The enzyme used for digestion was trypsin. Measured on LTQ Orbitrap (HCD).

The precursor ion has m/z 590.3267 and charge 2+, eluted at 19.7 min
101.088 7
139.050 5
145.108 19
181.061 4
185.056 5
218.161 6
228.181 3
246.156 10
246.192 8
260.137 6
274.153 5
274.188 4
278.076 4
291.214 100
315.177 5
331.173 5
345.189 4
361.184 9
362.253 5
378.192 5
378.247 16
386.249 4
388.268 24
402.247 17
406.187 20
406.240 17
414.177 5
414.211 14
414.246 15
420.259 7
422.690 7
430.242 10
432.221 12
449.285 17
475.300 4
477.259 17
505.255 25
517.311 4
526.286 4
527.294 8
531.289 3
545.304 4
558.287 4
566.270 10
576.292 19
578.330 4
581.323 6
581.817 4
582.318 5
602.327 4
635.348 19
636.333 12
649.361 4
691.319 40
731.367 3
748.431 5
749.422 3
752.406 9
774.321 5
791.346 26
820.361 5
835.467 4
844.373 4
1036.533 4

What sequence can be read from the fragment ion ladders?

Charge 2+ and m/z 590.3267 put the neutral mass of the precursor at 1178.639 Da.

The y ions, taken from the C-terminus, build up from water plus a proton (19.018):
y1 291.214: +272.196 = K(+144.10)
y2 378.247: +87.033 = S
y3 449.285: +71.038 = A
y4 578.330: +129.045 = E
y5 635.348: +57.018 = G
y6 748.431: +113.083 = L/I
y7 835.467: +87.036 = S
What remains between the final y ion and the whole peptide (MH+)? 344.18 = a gap that may be A + E, after taking off the terminal +144.10 (this step gives no order)

b ladder (N-terminus first), start = proton (1.007):
b1 274.153: +273.146 = E with the terminal +144.10
b2 345.189: +71.036 = A
b3 432.221: +87.032 = S
b4 545.304: +113.083 = L/I
b5 602.327: +57.023 = G
b6 731.367: +129.040 = E
From the final b ion to the whole peptide (MH+ minus water): 430.27 = a gap of unknown composition

The peptide assignment is [iTRAQ4plex]-EASLGEASK[iTRAQ4plex], for which the calculated mass is 1178.639 Da. The mass differences alone cannot distinguish L from I.

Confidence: 99%
Labelled peaks: y1 291.214; y5 635.348; tag ion 145.108; y3 449.285; y2 378.247; b3-H2O 414.211; b3 432.221; a1 246.156; b4-H2O 527.294; precursor-H2O²⁺ 581.323; y6 748.431; precursor-NH3²⁺ iso1 582.318; b1 274.153; a4 517.311; y1-NH3 274.188; b4 545.304; b2 345.189; precursor-NH3²⁺ 581.817; y4 578.330; y7 835.467; b5 602.327; b6 731.367